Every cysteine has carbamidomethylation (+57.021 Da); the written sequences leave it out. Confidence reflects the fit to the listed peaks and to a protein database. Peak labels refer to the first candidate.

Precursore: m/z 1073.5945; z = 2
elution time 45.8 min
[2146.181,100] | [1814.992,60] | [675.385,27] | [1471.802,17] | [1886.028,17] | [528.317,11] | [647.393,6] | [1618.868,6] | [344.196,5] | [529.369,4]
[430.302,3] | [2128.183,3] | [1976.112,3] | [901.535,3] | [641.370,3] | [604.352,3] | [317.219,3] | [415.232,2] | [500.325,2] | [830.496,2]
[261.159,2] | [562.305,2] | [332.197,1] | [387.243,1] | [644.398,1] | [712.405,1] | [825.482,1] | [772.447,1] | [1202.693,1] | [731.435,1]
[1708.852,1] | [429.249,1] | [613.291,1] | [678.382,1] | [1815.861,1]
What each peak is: y3+ at 317.219, y4+ at 430.302, y5+ at 529.369, y6+ at 644.398, y7+ at 731.435, y8+ at 830.496, y9+ at 901.535, y12+ at 1202.693, y15+ at 1471.802, y16+ at 1618.868, y18+ at 1814.992, y19+ at 1886.028, b2+ at 261.159, b3+ at 332.197, b4+ at 429.249, b5+ at 528.317, b6+ at 675.385, b7+ at 772.447, a5+ at 500.325, a6+ at 647.393, p+ at 2146.181, internal-PVF at 344.196, internal-APVF at 415.232
Sequence: FLAPVFPGDTLSAVSDVIGLK, very high, 99%
Mods: none
Formula: C101H160N22O29
Calculated mass: 2145.1722 Da
Error: +1.1 ppm
Cleavages seen: 14 of 20
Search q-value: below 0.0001
From protein: Dehydrogenase with MaoC-like domain/dehydrogenase with MaoC-like domain (CCNA_03771, A0A0H3CE00)
Organism: Caulobacter vibrioides
Order not shown by the fragments: F1-L2, G8-D9, T10-S12, G19-K21

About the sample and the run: Sample species: Caulobacter vibrioides NA1000. Experimental condition: strain: NA1000; material: whole cells. The peptides result from digestion with trypsin. The data come from timsTOF Pro.